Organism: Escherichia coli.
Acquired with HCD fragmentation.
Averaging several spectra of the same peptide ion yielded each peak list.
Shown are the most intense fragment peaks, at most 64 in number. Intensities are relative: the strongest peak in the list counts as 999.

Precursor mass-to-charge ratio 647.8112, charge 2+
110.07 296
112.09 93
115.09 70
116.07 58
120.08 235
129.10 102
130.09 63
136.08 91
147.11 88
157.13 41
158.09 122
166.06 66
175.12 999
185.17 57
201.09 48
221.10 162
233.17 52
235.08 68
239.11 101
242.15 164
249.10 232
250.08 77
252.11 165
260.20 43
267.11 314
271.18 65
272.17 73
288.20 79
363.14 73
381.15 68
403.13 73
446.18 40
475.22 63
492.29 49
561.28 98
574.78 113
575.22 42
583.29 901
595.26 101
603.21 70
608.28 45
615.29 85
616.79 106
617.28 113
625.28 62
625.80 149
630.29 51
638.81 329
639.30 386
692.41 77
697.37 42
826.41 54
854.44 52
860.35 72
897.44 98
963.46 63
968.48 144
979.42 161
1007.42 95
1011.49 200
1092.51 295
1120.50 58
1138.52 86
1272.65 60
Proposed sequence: EHNAEVTGFIR, carrying a sodium ion in place of a proton (+21.982 Da) at an undetermined site [firm]
Protein match: Elongation factor Ts (tsf, P0A6P1)
Location: 248-258
Fragment assignments: imm(H) at 110.07, imm(R-NH3) at 112.09, imm(F) at 120.08, y1-NH3 at 158.09, y1 at 175.12, a2 at 239.11, b2-H2O at 249.10, int HN at 252.11, b2 at 267.11, y2-NH3 at 271.18, y2 at 288.20, b3-H2O at 363.14, b3 at 381.15, y4 at 492.29, y10-NH3++ at 574.78, a5 at 575.22, y10++ at 583.29, b5 at 603.21, precursor-H2O++ at 638.81, precursor-NH3++ at 639.30, y6 at 692.41, y7-NH3 at 826.41, b8 at 860.35, y8-NH3 at 897.44, a9 at 979.42, b9 at 1007.42, y9-NH3 at 1011.49, a10 at 1092.51, b10 at 1120.50